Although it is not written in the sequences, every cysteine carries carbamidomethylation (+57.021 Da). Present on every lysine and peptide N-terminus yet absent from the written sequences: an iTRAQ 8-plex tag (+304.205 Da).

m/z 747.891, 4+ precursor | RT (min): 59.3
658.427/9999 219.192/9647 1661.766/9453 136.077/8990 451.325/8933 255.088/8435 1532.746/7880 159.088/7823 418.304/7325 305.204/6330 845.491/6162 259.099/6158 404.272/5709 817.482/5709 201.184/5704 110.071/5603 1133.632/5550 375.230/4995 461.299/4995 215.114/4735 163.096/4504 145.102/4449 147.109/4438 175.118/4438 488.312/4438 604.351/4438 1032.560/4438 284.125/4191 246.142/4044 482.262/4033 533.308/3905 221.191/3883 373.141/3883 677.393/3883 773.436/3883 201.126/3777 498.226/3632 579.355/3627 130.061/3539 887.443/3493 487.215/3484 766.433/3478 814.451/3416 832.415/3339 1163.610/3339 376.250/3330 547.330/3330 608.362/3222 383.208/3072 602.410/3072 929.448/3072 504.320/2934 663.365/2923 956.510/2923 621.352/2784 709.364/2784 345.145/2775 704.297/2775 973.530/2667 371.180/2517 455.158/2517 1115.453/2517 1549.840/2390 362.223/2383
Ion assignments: 110.071 is immonium H; 175.118 is y1; 375.230 is y3; 418.304 is b1; 488.312 is y4; 547.330 is b2; 658.427 is y6; 709.364 is b10^2; 773.436 is y7; 956.510 is y9-NH3; 973.530 is y9; 1032.560 is b7; 1532.746 is b11; 1661.766 is b12
Plausible peptides:
1. IEN[Deamidated]AEGLTHFDEILQEADGIILSR (0.50)
2. IENAEGLTHFDEILQEADGIILSR with an M+1 precursor (0.25)
3. none of these (0.25)
A deamidated peptide is hard to tell from a heavier isotope of the unmodified one.

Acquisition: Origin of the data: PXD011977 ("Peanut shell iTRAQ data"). The analysed material came from Arachis hypogaea. Sample conditions: run type: fraction series; material: shell; extract: high-pH reversed-phase peptide fraction; itraq channels: mixed treatment conditions. The peptides come from proteins digested with trypsin. Instrument for these spectra: TripleTOF 5600.